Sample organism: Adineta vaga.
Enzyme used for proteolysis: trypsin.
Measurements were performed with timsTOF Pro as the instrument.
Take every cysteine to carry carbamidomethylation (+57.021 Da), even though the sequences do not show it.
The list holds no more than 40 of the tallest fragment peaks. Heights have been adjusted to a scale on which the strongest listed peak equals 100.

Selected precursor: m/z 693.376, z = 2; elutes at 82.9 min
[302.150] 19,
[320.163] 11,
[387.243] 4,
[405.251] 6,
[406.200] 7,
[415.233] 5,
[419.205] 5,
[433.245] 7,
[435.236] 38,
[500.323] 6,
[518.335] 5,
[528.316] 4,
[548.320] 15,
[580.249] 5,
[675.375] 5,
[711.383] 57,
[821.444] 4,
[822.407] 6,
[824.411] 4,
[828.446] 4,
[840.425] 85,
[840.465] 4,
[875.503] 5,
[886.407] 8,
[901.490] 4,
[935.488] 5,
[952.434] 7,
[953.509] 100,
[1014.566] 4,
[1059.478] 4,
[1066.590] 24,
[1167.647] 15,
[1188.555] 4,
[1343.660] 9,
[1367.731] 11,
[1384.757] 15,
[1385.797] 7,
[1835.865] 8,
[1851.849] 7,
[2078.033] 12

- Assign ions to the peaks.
  435.236 is y3 +PYR | 548.320 is y4 +L | 711.383 is y5 +Y | 840.425 is y6 +E | 953.509 is y7 +L | 1066.590 is y8 +I | 1167.647 is y9 +T | 320.163 is b3 +FAT | 433.245 is b4 +I | 675.375 is b6 +LE | 822.407 is y6-H2O | 935.488 is y7-H2O | 302.150 is b3-H2O | 415.233 is b4-H2O | 528.316 is b5-H2O | 405.251 is a4 | 406.200 is internal LEY

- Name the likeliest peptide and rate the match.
  #1 FATILEYLPYR [99%]